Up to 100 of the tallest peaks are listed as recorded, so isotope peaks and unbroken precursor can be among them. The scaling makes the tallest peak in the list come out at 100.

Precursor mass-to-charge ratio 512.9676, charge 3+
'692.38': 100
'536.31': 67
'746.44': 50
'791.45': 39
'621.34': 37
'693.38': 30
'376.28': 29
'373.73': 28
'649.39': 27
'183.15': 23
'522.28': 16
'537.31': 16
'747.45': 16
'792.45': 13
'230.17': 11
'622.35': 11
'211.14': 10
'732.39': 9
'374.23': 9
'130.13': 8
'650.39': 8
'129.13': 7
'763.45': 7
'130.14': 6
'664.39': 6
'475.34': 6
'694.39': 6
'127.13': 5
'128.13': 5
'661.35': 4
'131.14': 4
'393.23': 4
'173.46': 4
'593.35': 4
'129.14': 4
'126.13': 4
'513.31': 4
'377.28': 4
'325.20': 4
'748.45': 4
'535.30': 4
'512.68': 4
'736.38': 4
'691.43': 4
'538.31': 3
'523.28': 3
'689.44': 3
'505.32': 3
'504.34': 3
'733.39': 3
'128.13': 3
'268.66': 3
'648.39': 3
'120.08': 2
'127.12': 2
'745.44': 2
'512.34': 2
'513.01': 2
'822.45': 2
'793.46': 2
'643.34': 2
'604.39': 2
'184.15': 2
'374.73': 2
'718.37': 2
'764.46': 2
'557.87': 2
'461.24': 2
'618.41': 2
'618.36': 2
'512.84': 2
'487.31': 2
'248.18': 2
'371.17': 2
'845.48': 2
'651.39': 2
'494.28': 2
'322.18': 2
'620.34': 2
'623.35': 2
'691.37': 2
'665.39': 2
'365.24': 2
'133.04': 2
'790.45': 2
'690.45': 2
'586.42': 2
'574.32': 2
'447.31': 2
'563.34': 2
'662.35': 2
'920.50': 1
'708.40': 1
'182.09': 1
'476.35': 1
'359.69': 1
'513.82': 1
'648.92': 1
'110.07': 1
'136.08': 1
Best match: (tmt)-YEVAVPLC(cam)K(tmt) (confidence 0.99)
PTMs: a TMT 6/10/11-plex tag on the N-terminus, carbamidomethylation on C8 and a TMT 6/10/11-plex tag on K9
Calculated monoisotopic mass: 1535.8787 Da
Precursor error: +1.5 ppm
Bond coverage: 8 of 8
Stretches of unproven order: none
Assignments: reporter at 126.13, reporter at 127.12, reporter at 127.13, reporter at 128.13, reporter at 128.13, reporter at 129.13, reporter at 129.14, reporter at 130.13, reporter at 130.14, reporter at 131.14, C(cam) immonium at 133.04, Y immonium at 136.08, int PL-CO at 183.15, int PL-CO+i at 184.15, int PL at 211.14, cleaved tag at 230.17, y2^2 at 268.66, y3^2 at 325.20, a1 at 365.24, int PLC(cam) at 371.17, y4^2 at 373.73, y4^2+i at 374.23, y4^2+2i at 374.73, y1 at 376.28, y1+i at 377.28, b1 at 393.23, a2 at 494.28, b2 at 522.28, b2+i at 523.28, y2 at 536.31, y2+i at 537.31, a3 at 593.35, b3 at 621.34, b3+i at 622.35, b3+2i at 623.35, y3 at 649.39, y3+i at 650.39, y3+2i at 651.39, a4 at 664.39, a4+i at 665.39, b4 at 692.38, b4+i at 693.38, b4+2i at 694.39, y4 at 746.44, y4+i at 747.45, y4+2i at 748.45, a5 at 763.45, a5+i at 764.46, b5 at 791.45, b5+i at 792.45, b5+2i at 793.46

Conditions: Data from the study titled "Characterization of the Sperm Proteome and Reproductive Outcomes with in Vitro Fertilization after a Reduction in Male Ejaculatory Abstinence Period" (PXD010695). organism=Homo sapiens. Conditions of this sample: material: sperm from semen; clinical group: normal. The proteins were cleaved with trypsin. The fragmentation method was HCD, and the measurements were made on Orbitrap Fusion.